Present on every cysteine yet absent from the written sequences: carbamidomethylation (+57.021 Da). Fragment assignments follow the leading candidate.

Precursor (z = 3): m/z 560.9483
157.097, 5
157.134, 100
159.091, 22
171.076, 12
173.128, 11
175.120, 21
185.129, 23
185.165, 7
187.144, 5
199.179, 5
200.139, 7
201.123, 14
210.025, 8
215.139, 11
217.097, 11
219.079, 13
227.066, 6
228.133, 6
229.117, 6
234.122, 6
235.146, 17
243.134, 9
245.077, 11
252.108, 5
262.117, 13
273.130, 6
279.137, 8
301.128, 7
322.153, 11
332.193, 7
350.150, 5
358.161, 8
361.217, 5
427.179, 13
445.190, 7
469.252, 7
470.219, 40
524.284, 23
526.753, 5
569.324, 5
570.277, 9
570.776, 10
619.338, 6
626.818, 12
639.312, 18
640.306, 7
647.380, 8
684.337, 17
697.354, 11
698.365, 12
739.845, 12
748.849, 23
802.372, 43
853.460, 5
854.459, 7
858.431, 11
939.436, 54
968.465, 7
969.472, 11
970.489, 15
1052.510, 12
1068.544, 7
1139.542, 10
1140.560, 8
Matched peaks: a2 at 157.134, int LS-CO at 173.128, y1 at 175.120, b2 at 185.129, int LS at 201.123, int LE-CO at 215.139, int ED-H2O at 227.066, int DL at 229.117, int LE at 243.134, int ED at 245.077, int HY at 301.128, int LED at 358.161, y3 at 361.217, int EDLS at 445.190, y7^2 at 470.219, y4 at 524.284, y8^2 at 526.753, y9^2 at 570.277, y9^2 isotope at 570.776, y10^2 at 626.818, y5 at 639.312, y11^2 at 684.337, y12-H2O^2 at 739.845, y12^2 at 748.849, y6 at 802.372, y7 at 939.436, y8 at 1052.510, y9 at 1139.542
What it could be:
- ALEDLSIHYDYSVR 99%
PTMs: none
Molecular formula: C75H113N19O25
Calculated monoisotopic mass: 1679.8155 Da
Matched intensity: 62%
Backbone bonds with an ion: 11 of 13
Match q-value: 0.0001
Measured neutral mass: 1679.823 Da

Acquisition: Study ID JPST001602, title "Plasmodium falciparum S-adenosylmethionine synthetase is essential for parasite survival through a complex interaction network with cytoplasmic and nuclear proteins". Sample conditions: organism: Plasmodium falciparum; strain: NF54; extract: streptavidin pull-down of biotinylated proteins; method: nanoLC-MS/MS Orbitrap Exploris 480 DDA positive mode. The proteins were cleaved with trypsin. Peptide fragmentation: HCD.